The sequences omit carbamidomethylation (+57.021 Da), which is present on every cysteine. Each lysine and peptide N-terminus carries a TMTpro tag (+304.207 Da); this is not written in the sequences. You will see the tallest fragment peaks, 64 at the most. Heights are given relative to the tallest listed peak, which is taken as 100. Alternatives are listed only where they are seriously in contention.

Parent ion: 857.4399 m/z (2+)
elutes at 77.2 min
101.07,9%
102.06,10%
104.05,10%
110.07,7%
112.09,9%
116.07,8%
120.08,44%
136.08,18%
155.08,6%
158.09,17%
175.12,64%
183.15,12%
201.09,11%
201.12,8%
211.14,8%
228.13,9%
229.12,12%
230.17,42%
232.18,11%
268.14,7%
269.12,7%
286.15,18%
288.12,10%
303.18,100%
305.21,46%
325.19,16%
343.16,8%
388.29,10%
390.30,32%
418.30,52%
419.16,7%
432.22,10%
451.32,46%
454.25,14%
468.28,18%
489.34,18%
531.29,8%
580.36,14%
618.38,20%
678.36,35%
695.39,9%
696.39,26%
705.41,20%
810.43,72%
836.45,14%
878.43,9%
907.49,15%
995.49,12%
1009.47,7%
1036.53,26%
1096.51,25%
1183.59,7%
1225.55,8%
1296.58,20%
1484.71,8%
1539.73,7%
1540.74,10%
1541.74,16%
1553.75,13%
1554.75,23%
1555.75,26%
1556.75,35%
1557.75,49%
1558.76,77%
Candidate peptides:
  LAESMAEFVEQR (0.99)
Monoisotopic mass: 1712.8728 Da
Share of listed intensity explained: 52%
Bond coverage: 11 of 11
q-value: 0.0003
Observed mass: 1712.865 Da
Order not fixed by the main ion series: none
Peak identities: 101.07 -> imm(Q), 102.06 -> imm(E), 104.05 -> imm(M), 112.09 -> imm(R-17), 120.08 -> imm(F), 158.09 -> y1-17, 175.12 -> y1, 201.09 -> int AE, 201.12 -> int VE-28, 229.12 -> int VE, 286.15 -> y2-17, 288.12 -> int AES, 303.18 -> y2, 305.21 -> cleaved tag, 390.30 -> a1, 418.30 -> b1, 419.16 -> int AESM, 432.22 -> y3, 489.34 -> b2, 531.29 -> y4, 618.38 -> b3, 678.36 -> y5, 705.41 -> b4, 836.45 -> b5, 878.43 -> y7, 907.49 -> b6, 1009.47 -> y8, 1036.53 -> b7, 1096.51 -> y9, 1183.59 -> b8, 1225.55 -> y10, 1296.58 -> y11

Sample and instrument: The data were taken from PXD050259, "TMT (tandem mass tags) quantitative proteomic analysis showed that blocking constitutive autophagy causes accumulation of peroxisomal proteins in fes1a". The specimen is from Arabidopsis thaliana. Recorded for this sample: material: seedlings; medium: MS solid medium. The sample was digested using trypsin. Mass spectrometer: Q Exactive HF. Fragmentation method: HCD.